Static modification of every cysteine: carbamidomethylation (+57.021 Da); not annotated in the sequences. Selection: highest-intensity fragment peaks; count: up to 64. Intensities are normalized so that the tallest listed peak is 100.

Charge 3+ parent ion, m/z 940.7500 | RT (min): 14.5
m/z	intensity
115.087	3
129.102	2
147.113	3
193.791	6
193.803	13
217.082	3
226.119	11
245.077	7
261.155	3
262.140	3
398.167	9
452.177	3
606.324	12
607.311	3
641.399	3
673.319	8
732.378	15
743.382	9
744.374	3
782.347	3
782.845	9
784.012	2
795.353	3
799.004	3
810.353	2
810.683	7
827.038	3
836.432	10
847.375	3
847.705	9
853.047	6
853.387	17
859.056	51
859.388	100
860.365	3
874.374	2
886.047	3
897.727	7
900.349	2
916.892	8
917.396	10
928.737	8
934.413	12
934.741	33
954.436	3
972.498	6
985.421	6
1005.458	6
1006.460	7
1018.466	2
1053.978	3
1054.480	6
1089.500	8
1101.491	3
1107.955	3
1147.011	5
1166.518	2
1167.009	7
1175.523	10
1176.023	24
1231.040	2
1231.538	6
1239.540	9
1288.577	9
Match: EDPQGDAAQKTDTSHHDQDHPTFNK at M+1
Chance of being right: 85%
Alternative assignments: another sequence or form (15%)
Theoretical neutral mass: 2818.2179 Da
Bonds covered: 15 of 24
From protein: Alpha-1-antitrypsin (SERPINA1, P01009)
Location: 25-49
Species: Homo sapiens
Measured neutral mass: 2819.228 Da (M+1 peak)
Peak assignments: y23(3+) M+1 (859.388), y23(3+) (859.056), parent-17(3+) (934.741), y21(2+) M+1 (1176.023), y5 (606.324), parent-18(3+) (934.413), b17(2+) (917.396), y21(2+) (1175.523), y13(2+) M+1 (782.845), DPQG internal (398.167), y6 (743.382), y22(2+) (1239.540), y19(2+) (1089.500), y21-17(2+) (1167.009), b2 (245.077), y18(2+) M+1 (1054.480), y22-17(2+) M+1 (1231.538), y20(2+) (1147.011), y13(2+) (782.347), y16(2+) (954.436), y9 (1101.491), a2 (217.082), y1 (147.113), y2 (261.155), b4-18 (452.177), y18(2+) (1053.978), y1-18 (129.102), y17(2+) (1018.466), y22-17(2+) (1231.040), y21-18(2+) (1166.518)

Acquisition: The sample was prepared from Homo sapiens. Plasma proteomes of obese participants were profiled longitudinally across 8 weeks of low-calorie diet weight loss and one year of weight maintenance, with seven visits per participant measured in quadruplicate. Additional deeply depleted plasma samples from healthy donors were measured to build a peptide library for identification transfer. Recorded for this sample: material: blood plasma; clinical group: obesity; extract: undepleted plasma digest. The peptide ions were fragmented by HCD.